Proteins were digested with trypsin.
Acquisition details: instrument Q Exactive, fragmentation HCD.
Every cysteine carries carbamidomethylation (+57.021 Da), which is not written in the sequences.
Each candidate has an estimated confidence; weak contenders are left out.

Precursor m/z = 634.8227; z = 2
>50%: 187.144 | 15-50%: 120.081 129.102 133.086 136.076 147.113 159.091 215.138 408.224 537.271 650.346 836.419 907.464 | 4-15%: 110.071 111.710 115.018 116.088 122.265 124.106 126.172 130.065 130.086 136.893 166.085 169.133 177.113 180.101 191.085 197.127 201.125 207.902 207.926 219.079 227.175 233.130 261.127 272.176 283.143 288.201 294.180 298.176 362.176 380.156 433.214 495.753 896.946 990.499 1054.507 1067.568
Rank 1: TLM[Oxidation]AWLENFK
Chance of being right: 99%
Monoisotopic mass: 1267.6271 Da; Precursor mass error: +3.0 ppm; Explained intensity: 64%; Cleavages seen: 8 of 9
Assigned peaks: immonium F at 120.081 | y1-H2O+ at 129.102 | y1-NH3+ at 130.086 | y1+ at 147.113 | immonium W at 159.091 | a2+ at 187.144 | int. M[Oxidation]A-CO at 191.085 | b2-H2O+ at 197.127 | b2+ at 215.138 | int. M[Oxidation]A at 219.079 | int. LM[Oxidation]-CO at 233.130 | int. LM[Oxidation] at 261.127 | y2+ at 294.180 | b3-CH4SO+ at 298.176 | b3+ at 362.176 | y3+ at 408.224 | b4+ at 433.214 | y4+ at 537.271 | y5+ at 650.346 | y6+ at 836.419 | y7+ at 907.464 | y8-CH4SO+ at 990.499 | y8+ at 1054.507